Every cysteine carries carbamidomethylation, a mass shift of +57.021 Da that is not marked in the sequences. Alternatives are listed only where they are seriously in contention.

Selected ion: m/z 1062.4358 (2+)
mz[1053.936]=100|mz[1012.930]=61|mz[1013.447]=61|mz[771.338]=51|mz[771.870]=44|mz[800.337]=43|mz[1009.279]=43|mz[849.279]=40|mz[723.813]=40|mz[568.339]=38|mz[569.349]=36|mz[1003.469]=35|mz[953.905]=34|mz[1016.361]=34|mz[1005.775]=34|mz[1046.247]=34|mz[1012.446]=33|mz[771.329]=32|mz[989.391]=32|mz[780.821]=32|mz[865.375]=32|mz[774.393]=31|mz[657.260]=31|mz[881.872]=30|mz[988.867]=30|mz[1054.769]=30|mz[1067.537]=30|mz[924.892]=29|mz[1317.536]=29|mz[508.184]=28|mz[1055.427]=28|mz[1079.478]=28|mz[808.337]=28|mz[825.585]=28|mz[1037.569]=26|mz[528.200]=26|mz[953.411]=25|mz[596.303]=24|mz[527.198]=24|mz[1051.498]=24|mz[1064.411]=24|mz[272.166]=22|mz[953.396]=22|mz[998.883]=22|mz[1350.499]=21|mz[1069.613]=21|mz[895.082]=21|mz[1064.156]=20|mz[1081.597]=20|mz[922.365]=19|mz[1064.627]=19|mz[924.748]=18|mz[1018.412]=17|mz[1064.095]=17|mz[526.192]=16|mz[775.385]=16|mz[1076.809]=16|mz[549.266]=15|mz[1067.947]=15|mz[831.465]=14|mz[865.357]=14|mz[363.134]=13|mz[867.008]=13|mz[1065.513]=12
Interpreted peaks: b4 = 363.134, b5-H2O = 508.184, b5 = 526.192, y14++ = 771.329, y7 = 774.393, b8 = 808.337, b9 = 865.357, b10 = 922.365, y17++ = 924.892, y18++ = 953.396, y18++ 13C = 953.905, prec-H3PO4++ = 1013.447, prec-NH3++ = 1053.936, b13 = 1350.499
Leading candidate: SMGSYGPQGGQY[+79.9663]GPQGGYPR
Posterior probability: 0.50
Measured neutral mass: 2122.857 Da

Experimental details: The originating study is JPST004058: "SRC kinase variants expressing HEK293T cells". The analysed material came from Homo sapiens. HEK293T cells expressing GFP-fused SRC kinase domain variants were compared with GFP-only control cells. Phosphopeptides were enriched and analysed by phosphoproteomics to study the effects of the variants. Recorded for this sample: strain: HEK293T; material: cell lysate; extract: TiO2 phosphopeptide enrichment. Proteins were subjected to digestion with trypsin.